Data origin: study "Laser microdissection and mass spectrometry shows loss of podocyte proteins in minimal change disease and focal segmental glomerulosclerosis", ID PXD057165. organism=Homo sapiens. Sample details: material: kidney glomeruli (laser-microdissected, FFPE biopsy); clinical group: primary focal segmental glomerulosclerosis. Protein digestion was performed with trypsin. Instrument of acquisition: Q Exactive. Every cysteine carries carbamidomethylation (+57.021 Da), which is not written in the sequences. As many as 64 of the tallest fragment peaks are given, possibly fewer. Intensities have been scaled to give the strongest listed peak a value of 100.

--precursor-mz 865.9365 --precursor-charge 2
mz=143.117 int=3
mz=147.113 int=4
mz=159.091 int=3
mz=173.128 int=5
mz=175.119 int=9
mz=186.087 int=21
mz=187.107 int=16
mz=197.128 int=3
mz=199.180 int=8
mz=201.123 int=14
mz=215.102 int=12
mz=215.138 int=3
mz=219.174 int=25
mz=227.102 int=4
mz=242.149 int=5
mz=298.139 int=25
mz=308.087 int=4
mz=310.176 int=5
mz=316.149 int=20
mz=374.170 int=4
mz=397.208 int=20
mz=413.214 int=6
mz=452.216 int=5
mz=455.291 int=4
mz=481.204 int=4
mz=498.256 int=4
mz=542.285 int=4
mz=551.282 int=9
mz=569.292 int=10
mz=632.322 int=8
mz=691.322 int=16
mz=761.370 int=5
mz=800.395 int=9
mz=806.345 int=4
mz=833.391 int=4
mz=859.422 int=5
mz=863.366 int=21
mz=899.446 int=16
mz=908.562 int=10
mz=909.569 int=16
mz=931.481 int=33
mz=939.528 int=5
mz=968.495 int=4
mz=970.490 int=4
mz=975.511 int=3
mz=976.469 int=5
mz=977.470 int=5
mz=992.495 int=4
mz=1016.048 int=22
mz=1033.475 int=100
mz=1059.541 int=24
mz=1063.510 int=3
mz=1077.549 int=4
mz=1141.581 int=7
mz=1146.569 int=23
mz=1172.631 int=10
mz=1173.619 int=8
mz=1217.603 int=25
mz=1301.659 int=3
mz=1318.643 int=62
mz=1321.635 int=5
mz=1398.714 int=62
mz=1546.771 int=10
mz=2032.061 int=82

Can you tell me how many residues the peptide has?
The peptide is 15 residues long.

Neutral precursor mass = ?
The calculation (m/z − 1.00728) × 2 returns 1729.858 Da.

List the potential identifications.
GQFPELQGLEQEVTR
Chance of being right: 99%

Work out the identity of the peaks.
175.119 is y1; 186.087 is b2; 374.170 is int(FPE); 761.370 is y6; 800.395 is b7; 931.481 is y8; 970.490 is b9; 1059.541 is y9; 1172.631 is y10; 1301.659 is y11; 1398.714 is y12

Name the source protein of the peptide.
Rho family-interacting cell polarization regulator 1 (RIPOR1, Q6ZS17), residues 810 to 824.

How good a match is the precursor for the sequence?
Taking 865.9390 as the calculated m/z, the error equals -2.9 ppm.

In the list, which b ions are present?
b2, b7 and b9.

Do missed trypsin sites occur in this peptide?
Count: 0.